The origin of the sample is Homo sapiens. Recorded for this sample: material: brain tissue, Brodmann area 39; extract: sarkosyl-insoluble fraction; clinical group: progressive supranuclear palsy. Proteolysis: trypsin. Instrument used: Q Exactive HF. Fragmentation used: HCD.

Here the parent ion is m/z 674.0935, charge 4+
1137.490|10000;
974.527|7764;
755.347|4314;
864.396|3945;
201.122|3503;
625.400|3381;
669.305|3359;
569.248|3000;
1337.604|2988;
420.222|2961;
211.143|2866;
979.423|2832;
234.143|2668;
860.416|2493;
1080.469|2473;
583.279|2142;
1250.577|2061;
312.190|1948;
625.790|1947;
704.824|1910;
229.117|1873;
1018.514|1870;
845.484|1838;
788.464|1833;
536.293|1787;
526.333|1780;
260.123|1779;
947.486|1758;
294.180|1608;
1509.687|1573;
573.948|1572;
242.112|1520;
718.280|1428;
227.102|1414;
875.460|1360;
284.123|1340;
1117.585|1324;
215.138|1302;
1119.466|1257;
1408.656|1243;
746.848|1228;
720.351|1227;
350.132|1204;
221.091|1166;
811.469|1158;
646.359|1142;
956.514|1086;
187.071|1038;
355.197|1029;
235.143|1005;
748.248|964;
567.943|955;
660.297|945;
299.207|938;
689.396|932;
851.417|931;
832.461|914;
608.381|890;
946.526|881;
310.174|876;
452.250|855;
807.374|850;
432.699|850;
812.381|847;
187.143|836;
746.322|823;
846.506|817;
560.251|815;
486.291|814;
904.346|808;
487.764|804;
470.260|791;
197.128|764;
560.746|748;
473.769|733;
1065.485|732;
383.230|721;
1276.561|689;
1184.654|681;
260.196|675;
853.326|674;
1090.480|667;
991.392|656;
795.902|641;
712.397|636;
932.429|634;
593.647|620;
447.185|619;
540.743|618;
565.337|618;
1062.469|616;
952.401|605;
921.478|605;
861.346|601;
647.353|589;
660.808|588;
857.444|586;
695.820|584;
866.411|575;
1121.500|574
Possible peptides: no confident match
Precursor neutral mass: 2692.345 Da